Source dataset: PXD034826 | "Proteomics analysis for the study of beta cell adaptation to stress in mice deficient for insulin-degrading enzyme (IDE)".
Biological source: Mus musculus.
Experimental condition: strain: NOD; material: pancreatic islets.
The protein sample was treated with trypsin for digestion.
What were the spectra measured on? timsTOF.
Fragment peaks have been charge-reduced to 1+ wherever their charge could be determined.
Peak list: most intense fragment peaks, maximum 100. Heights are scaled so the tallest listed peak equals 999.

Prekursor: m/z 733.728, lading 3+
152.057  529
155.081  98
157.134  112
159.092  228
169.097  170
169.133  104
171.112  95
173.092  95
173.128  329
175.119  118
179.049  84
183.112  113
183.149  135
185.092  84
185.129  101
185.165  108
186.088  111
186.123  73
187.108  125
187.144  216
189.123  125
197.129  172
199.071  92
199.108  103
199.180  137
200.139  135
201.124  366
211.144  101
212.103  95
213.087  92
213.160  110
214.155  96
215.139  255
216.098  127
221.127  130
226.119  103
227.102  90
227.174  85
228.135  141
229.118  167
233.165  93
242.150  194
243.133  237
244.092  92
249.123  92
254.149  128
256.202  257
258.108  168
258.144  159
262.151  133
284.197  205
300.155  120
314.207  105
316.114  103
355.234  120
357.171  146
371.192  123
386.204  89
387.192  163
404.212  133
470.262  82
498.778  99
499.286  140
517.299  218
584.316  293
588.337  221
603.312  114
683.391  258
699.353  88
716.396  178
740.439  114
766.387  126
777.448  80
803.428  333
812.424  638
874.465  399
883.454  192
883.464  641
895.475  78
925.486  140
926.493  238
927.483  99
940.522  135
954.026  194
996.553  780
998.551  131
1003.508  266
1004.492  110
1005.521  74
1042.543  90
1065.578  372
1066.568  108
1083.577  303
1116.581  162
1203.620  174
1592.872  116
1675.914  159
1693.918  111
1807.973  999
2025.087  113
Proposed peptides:
#1 RLEGQVEALSLEASQALQEK (confidence 99%)
Modified residues: none; Formula: C93H159N27O34; Theoretical neutral mass: 2198.1543 Da; Matched intensity: 36%; Bond coverage: 13 of 19; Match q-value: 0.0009; Protein match: Golgin subfamily A member 3 (Golga3, P55937); Protein's organism: Mus musculus
Annotated peaks: 258.144 y2-H2O+ | 300.155 internal LEG | 314.207 internal LSL | 371.192 internal LQE | 386.204 y3-H2O+ | 387.192 y3-NH3+ | 404.212 y3+ | 498.778 b9++ | 499.286 y4-H2O+ | 517.299 y4+ | 584.316 b5+ | 588.337 y5+ | 683.391 b6+ | 716.396 y6+ | 803.428 y7+ | 812.424 b7+ | 874.465 y8+ | 883.464 b8+ | 996.553 b9+ | 1003.508 y9+ | 1065.578 b10-H2O+ | 1083.577 b10+ | 1116.581 y10+ | 1203.620 y11+